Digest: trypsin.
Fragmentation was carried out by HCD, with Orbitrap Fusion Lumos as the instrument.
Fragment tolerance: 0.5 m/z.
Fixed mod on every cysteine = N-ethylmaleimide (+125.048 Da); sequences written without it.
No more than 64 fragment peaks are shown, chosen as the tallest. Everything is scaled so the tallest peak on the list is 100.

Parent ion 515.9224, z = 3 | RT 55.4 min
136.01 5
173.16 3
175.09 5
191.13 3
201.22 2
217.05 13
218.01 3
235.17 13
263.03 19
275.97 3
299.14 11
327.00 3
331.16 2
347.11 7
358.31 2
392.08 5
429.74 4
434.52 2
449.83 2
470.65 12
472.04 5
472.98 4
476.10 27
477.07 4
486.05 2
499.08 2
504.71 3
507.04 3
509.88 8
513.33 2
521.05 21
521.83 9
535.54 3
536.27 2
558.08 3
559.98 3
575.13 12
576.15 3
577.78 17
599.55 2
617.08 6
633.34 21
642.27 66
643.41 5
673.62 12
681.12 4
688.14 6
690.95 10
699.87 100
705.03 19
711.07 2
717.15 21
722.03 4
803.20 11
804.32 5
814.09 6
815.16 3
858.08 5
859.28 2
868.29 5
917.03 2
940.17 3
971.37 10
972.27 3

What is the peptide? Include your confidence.
#1 FDELTHDLVEATR	0.99

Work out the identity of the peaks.
175.09 y1, 275.97 y2, 347.11 y3, 476.10 y4, 575.13 y5, 688.14 y6, 803.20 y7, 470.65 y8^2, 521.05 y9^2, 577.78 y10^2, 642.27 y11^2, 699.87 y12^2, 263.03 b2, 392.08 b3, 858.08 b7, 429.74 b7^2, 971.37 b8, 486.05 b8^2, 633.34 y11-H2O^2, 690.95 y12-H2O^2, 235.17 a2, 477.07 y4 iso1, 576.15 y5 iso1, 804.32 y7 iso1, 972.27 b8 iso1

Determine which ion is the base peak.
The peak at m/z 699.87 is y12^2: the last 12 residues (DELTHDLVEATR), charge 2+.

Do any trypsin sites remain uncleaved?
None.